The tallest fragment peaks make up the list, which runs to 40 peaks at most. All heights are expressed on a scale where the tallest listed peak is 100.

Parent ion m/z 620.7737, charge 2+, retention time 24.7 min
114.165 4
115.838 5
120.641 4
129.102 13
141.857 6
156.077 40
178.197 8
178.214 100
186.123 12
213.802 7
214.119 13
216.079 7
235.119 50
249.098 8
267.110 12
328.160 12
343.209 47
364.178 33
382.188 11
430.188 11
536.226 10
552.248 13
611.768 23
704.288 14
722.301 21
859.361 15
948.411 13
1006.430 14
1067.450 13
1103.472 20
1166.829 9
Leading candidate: HPFHWGGHEH
Confidence: confident, 99%
Theoretical neutral mass: 1239.5322 Da; Share of listed intensity explained: 53%; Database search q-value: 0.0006; Precursor neutral mass: 1239.533 Da; Cleavage: one end was not made by the enzyme; Residues whose order the peaks leave open: G6-E9
Fragment ions: y1 +H = 156.08, y5 = 536.23, y6 +W = 722.30, y7 +H = 859.36, y7++ = 430.19, y8 +F = 1006.43, y9 +P = 1103.47, y9++ = 552.25, b2 +HP = 235.12, b3 +F = 382.19, y2-H2O = 267.11, y6-H2O = 704.29, b3-H2O = 364.18, b9-H2O = 1067.45, precursor-H2O++ = 611.77

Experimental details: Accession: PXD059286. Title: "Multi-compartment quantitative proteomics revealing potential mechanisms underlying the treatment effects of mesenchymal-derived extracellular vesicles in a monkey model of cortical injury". Sample source (organism): Macaca mulatta. The sample was digested using trypsin. The measurements used Orbitrap Fusion Lumos as the mass spectrometer and HCD for fragmentation.